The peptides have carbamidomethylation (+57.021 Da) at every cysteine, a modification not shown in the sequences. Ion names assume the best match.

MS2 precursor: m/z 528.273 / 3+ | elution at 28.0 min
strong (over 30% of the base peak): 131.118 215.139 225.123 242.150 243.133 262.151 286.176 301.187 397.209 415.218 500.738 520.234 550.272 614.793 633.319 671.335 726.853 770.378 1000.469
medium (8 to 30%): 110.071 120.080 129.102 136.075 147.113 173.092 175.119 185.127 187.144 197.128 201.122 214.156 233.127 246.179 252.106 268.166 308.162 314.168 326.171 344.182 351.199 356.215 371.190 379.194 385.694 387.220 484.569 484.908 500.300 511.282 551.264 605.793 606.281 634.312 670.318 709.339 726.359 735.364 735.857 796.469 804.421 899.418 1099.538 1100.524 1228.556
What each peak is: {"y1": 175.119, "y2": 262.151, "y4": 520.234, "y5": 633.319, "y6": 770.378, "y6++": 385.694, "y7": 899.418, "y8": 1000.469, "y8++": 500.738, "y9": 1099.538, "y9++": 550.272, "y10++": 614.793, "y11++": 671.335, "y12++": 735.364, "b2": 242.150, "y4-NH3++": 252.106, "y5-H2O++": 308.162, "y10-H2O++": 605.793, "y10-NH3++": 606.281, "y12-H2O++": 726.359, "y12-NH3++": 726.853, "b2-NH3": 225.123, "a2": 214.156, "VT internal": 201.122, "LE-CO internal": 215.139, "LE internal": 243.133, "QLE internal": 371.190, "imm. H": 110.071}
Best candidate: IQLEVTEHIEESR
Confidence: near certain
Also possible: none
Elemental formula: C67H111N19O25 | Matched intensity: 57% | Bonds covered: 11 of 12 | Order not shown by the fragments: none

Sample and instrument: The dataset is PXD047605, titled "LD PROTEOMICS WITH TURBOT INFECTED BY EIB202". The material is from Scophthalmus maximus. Sample conditions: material: liver lipid droplets; time: 48 hours post-injection; treatment: PBS injection (control). The digest was prepared with trypsin. The peptide ions were fragmented by HCD; the mass spectrometer was Q Exactive HF.